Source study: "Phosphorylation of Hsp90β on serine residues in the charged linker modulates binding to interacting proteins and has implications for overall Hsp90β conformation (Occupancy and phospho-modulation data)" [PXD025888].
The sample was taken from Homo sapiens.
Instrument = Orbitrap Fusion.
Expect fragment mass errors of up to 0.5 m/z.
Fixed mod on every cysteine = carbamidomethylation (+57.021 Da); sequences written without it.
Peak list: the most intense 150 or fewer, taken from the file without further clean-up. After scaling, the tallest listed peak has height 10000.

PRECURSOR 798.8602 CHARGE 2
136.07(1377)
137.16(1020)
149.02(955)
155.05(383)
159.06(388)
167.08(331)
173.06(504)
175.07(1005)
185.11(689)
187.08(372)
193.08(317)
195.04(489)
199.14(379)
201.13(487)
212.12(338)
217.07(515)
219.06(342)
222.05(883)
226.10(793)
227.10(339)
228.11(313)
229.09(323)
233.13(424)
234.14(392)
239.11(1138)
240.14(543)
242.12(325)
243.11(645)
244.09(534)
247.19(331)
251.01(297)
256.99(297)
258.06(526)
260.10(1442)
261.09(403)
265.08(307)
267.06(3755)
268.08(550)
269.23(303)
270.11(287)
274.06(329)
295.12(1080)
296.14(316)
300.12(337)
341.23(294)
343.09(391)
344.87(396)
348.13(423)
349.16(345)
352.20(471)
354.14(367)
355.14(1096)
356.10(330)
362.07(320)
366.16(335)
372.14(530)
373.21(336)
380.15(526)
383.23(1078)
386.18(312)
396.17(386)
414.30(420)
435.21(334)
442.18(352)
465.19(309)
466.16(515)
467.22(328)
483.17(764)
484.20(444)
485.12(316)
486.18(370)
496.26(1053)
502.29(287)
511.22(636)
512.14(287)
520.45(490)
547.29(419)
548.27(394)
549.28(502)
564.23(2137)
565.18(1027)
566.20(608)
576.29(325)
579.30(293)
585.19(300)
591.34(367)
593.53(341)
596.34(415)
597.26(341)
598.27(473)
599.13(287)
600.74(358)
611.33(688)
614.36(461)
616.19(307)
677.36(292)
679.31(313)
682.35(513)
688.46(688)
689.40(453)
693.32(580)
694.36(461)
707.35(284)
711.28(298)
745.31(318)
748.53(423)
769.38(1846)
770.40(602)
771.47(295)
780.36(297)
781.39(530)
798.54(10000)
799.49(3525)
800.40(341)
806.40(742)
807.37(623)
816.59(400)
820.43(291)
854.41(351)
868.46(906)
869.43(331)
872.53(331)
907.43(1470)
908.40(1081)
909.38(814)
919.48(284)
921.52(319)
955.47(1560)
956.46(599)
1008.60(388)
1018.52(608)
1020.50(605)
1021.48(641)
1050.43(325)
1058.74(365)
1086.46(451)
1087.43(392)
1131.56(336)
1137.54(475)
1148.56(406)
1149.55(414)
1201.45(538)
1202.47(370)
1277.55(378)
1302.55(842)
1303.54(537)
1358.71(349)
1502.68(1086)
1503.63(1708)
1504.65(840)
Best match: MYTDMSVSADLNNK[Label:13C(6)15N(2)]
Assignment confidence: near certain
Chemical formula: C59[13C]6H105N15[15N]2O25S2
Calculated monoisotopic mass: 1595.7051 Da
Error: +0.5 ppm
Explained intensity: 23%
Protein: Cullin-2 (CUL2, Q13617)
Species: Homo sapiens
Stretches of unproven order: M1-Y2
Fragment matches:
imm. Y: 136.07
y1: 155.05
y2-H2O: 251.01
a2: 267.06
b2: 295.12
y3-NH3: 366.16
y3: 383.23
b3: 396.17
a4: 483.17
y4: 496.26
b4: 511.22
b4 iso1: 512.14
y5: 611.33
y6: 682.35
b6-H2O: 711.28
y7: 769.38
y7 iso1: 770.40
y8: 868.46
y8 iso1: 869.43
y9: 955.47
y9 iso1: 956.46
y10: 1086.46
y10 iso1: 1087.43
y11: 1201.45
y11 iso1: 1202.47
y12: 1302.55
y12 iso1: 1303.54